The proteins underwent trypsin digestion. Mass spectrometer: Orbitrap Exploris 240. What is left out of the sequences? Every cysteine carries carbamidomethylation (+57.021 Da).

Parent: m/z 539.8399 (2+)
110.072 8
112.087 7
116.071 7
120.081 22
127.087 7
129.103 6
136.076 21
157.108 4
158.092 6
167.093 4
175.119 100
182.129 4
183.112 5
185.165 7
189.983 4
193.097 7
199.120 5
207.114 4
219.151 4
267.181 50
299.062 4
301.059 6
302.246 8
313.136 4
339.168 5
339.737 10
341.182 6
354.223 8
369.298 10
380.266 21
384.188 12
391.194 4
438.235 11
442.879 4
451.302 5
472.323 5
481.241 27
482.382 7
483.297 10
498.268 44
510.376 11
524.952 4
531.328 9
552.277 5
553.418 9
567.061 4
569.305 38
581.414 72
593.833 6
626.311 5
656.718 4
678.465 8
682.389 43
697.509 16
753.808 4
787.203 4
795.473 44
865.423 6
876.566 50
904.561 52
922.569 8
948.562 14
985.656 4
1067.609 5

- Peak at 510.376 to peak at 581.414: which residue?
  The spacing comes out at 71.038. That corresponds to alanine (A), residue mass 71.037.

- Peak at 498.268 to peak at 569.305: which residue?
  They sit 71.037 apart, and that matches alanine (A) (residue mass 71.037).

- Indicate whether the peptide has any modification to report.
  Yes, report methylation on R2.

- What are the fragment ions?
  175.119 is y1, 498.268 is y4, 569.305 is y5, 682.389 is y6, 795.473 is y7, 483.297 is y8^2, 510.376 is b4, 581.414 is b5, 678.465 is b6, 339.737 is b6^2, 904.561 is b8, 157.108 is y1-18, 158.092 is y1-17, 384.188 is y3-17, 481.241 is y4-17, 552.277 is y5-17, 948.562 is y8-17, 267.181 is b2-17, 380.266 is b3-17, 369.298 is a3, 482.382 is a4, 553.418 is a5, 876.566 is a8, 531.328 is precursor-17^2, 112.087 is imm. R-17

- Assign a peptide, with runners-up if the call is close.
  IR(+14.02)IIAPPER, probable

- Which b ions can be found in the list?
  b4, b5, b6 and b8.